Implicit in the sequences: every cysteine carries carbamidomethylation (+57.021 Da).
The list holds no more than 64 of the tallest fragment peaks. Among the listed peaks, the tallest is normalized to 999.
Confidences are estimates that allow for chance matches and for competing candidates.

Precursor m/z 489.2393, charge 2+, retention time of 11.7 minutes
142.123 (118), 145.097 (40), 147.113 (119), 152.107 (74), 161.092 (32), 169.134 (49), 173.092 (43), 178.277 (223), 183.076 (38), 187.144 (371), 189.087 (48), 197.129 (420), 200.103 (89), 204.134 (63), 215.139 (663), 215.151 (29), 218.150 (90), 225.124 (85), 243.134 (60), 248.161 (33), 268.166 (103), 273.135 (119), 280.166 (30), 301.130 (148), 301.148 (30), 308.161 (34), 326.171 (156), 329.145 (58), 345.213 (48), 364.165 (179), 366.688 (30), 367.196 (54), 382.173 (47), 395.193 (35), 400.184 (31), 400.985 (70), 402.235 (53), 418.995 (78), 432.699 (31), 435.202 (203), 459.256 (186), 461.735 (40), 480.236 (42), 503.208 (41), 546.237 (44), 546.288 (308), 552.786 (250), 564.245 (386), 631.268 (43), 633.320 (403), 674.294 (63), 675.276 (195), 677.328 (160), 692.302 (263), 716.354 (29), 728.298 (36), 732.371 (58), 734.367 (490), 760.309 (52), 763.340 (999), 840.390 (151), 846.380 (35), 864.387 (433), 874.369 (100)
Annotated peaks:
| m/z | ion |
|---|---|
| 147.113 | y1 +K |
| 204.134 | y2 +G |
| 364.165 | y3 +C |
| 435.202 | y4 +A |
| 564.245 | y5 +E |
| 692.302 | y6 +Q |
| 763.340 | y7 +A |
| 382.173 | y7^2 |
| 864.387 | y8 +T |
| 432.699 | y8^2 |
| 215.139 | b2 +LT |
| 546.237 | y5-H2O |
| 674.294 | y6-H2O |
| 675.276 | y6-NH3 |
| 846.380 | y8-H2O |
| 197.129 | b2-H2O |
| 268.166 | b3-H2O |
| 187.144 | a2 |
| 480.236 | precursor-H2O^2 |
| 145.097 | internal-TA-CO |
| 173.092 | internal-TA |
| 200.103 | internal-AQ |
| 301.148 | internal-TAQ |
| 329.145 | internal-AQE |
| 400.184 | internal-AQEA |
Proposed peptide: LTAQEACGK
How sure: firm, 99%
Monoisotopic mass: 976.4648 Da | Precursor mass error: -0.7 ppm | Cleavages seen: 8 of 8 | Neutral mass: 976.464 Da | Stretches of unproven order: none
Probable second peptide in the scan: ELTSSGGPTK (2+), giving b2 243.134, y2 248.161, y3 345.213, y4 402.235, y5 459.256, y6 546.288, y7 633.320, y8 734.367

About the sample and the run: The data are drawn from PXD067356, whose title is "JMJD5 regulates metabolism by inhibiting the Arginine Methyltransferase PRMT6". Organisms in this study: Homo sapiens and Mus musculus. The sample: genotype: JMJD5 catalytically dead mutant. Cleavage enzyme: trypsin. Spectra were recorded on Orbitrap Fusion Lumos using HCD fragmentation.